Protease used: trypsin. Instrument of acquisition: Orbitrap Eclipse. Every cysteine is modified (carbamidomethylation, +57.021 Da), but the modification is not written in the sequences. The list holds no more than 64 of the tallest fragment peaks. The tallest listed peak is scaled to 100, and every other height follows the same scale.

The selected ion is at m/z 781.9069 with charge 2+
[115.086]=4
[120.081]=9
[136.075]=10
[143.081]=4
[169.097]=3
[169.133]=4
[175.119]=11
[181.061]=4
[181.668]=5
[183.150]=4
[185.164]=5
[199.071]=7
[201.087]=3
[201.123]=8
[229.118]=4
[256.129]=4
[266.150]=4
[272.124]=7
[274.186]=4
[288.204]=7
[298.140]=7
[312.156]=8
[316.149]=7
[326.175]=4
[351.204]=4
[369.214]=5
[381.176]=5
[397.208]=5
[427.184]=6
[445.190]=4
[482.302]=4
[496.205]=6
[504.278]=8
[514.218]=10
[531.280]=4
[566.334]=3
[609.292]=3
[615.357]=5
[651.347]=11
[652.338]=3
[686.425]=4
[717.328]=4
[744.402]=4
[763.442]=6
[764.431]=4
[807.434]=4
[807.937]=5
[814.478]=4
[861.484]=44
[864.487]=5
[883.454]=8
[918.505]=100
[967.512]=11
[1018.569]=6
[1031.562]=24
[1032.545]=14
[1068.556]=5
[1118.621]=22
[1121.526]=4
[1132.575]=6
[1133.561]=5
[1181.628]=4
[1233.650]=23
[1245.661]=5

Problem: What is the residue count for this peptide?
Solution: 14 residues long.

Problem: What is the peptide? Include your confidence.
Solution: ESLDSLGPIFSELR
ID confidence: 99%

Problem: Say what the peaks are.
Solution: Imm-F 120.08, y1 175.12, b2-H2O 199.07, internal SL 201.12, internal LD 229.12, y2 288.20, internal SLD-H2O 298.14, b3-H2O 312.16, internal SLD 316.15, b4-H2O 427.18, b4 445.19, y4 504.28, b5-H2O 514.22, y5 651.35, y6 764.43, y7 861.48, y8 918.51, y10 1118.62, y11 1233.65